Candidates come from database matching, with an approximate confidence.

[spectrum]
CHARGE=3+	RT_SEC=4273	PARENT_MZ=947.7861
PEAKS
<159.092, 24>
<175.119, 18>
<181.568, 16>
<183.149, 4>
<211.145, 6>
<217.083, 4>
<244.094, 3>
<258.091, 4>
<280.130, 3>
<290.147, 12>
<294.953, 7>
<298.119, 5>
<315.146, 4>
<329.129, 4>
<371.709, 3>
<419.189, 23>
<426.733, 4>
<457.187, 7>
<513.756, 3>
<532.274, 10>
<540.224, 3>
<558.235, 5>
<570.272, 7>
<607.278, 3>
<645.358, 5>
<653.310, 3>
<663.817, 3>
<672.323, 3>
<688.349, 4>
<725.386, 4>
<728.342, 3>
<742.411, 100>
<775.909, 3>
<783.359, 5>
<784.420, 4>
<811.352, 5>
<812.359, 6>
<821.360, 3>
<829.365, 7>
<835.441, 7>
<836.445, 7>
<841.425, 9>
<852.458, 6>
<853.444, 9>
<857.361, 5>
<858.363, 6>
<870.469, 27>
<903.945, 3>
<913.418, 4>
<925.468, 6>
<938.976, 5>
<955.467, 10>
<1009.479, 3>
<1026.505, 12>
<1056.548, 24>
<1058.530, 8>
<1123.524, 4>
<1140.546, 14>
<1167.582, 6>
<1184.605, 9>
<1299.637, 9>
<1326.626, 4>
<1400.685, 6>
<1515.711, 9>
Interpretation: IPC(+57.02)AQTK(+42.01)NANWDTDQWQPLIEDR
Est. probability: 99%
Modified residues: carbamidomethylation on C3 and acetylation on K7 | Calculated monoisotopic mass: 2840.3188 Da | Explained intensity: 78% | Cleavages seen: 18 of 22 | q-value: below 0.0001 | Protein: ATP-dependent helicase NAM7 (NAM7, P30771) | Location: 150-172 | Organism: Saccharomyces cerevisiae | Order not fixed by the main ion series: I1-P2, C3-Q5, T6-K7
Annotation:
175.119  y1
290.147  y2
419.189  y3
532.274  y4
645.358  y5
742.411  y6
371.709  y6++
870.469  y7
1056.548  y8
1184.605  y9
1299.637  y10
1400.685  y11
1515.711  y12
211.145  b2
570.272  b5
841.425  b7
955.467  b8
1026.505  b9
513.756  b9++
1140.546  b10
1326.626  b11
663.817  b11++
829.365  b14++
725.386  y6-NH3
852.458  y7-H2O
853.444  y7-NH3
426.733  y7-H2O++
1167.582  y9-NH3
653.310  b6-H2O
1009.479  b9-NH3
1123.524  b10-NH3
183.149  a2
217.083  int(DT)
244.094  int(DQ)
258.091  int(PC(+57.02))
315.146  int(QW)
329.129  int(PC(+57.02)A)
457.187  int(PC(+57.02)AQ)
558.235  int(DQWQ)
728.342  int(PC(+57.02)AQTK(+42.01))
159.092  immonium W

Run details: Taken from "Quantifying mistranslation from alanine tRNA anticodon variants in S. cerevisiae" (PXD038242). Derived from Saccharomyces cerevisiae. Sample conditions: material: cells; medium: medium lacking leucine and uracil. Proteins were proteolysed with trypsin. Run on Orbitrap Eclipse, fragmented with HCD.